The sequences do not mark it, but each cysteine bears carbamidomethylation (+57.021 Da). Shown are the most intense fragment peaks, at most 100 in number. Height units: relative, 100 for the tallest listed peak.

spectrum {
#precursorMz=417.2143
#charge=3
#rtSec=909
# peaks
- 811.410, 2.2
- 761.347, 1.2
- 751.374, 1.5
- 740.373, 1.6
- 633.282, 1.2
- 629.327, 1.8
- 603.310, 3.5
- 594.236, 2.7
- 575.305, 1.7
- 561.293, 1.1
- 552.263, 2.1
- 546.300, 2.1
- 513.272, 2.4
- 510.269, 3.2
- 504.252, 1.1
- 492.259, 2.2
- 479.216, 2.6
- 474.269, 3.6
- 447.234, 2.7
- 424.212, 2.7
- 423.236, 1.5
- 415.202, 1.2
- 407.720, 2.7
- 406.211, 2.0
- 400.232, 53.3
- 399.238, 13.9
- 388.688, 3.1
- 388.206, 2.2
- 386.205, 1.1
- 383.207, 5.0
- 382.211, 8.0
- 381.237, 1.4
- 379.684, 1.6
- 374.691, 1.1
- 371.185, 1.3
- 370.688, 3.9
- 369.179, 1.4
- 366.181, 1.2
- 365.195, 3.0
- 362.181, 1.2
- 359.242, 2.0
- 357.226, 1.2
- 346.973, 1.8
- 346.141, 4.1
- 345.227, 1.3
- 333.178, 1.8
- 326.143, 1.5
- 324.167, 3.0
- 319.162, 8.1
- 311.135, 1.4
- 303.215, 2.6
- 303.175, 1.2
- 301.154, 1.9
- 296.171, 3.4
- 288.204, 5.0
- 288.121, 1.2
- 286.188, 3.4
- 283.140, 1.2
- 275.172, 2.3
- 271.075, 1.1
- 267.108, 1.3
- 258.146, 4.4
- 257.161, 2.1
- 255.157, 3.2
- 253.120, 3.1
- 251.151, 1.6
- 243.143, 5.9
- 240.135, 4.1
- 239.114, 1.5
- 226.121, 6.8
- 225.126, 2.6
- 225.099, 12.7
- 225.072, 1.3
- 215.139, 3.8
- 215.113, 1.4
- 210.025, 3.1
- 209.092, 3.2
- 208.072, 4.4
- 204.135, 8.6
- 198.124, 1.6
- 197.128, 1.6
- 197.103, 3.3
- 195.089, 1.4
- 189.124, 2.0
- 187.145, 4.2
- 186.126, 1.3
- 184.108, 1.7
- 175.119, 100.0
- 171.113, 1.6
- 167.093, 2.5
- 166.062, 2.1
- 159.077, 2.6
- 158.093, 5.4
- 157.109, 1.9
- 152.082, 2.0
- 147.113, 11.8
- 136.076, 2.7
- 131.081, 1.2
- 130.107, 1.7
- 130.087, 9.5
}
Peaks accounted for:
147.113	y1 +K
275.172	y2 +Q
474.269	y4 +AQ
603.310	y5 +E
740.373	y6 +H
370.688	y6++
811.410	y7 +A
406.211	y7++
513.272	y9++ +TL
388.206	y10+++ +H
225.099	b2 +SH
326.143	b3 +T
510.269	b5 +LA
324.167	b6++ +H
388.688	b7++ +E
424.212	b8++ +A
552.263	b10++ +QQ
130.087	y1-NH3
257.161	y2-H2O
258.146	y2-NH3
386.205	y3-NH3
492.259	b5-H2O
379.684	b7-H2O++
415.202	b8-H2O++
197.103	a2
Sequence: SHTLAHEAQQK
ID confidence: 99%
PTMs: none | Elemental formula: C52H84N18O18 | Calculated mass: 1248.6211 Da | Intensity explained: 20% | Backbone bonds with an ion: 10 of 10 | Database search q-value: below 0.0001 | Protein: acetyl-CoA C-acyltransferase (A0A8R2R375) | Location: 242-252 | Observed mass: 1248.621 Da | Order taken from the database: none

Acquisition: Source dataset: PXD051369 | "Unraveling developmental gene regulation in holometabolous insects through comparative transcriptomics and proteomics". The sample originates from Bombyx mori. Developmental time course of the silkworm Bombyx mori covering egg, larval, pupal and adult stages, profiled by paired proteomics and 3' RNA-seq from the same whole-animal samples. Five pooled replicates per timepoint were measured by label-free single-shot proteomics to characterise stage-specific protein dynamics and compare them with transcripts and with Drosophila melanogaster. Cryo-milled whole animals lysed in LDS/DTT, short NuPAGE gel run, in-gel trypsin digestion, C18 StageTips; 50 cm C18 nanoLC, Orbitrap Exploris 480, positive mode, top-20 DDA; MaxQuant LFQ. Sample details: material: whole animal; time: pupa, day 3 post-pupation; stage: pupa. Protease used: trypsin. For these measurements the instrument was Orbitrap Exploris 480 and fragmentation was done by HCD.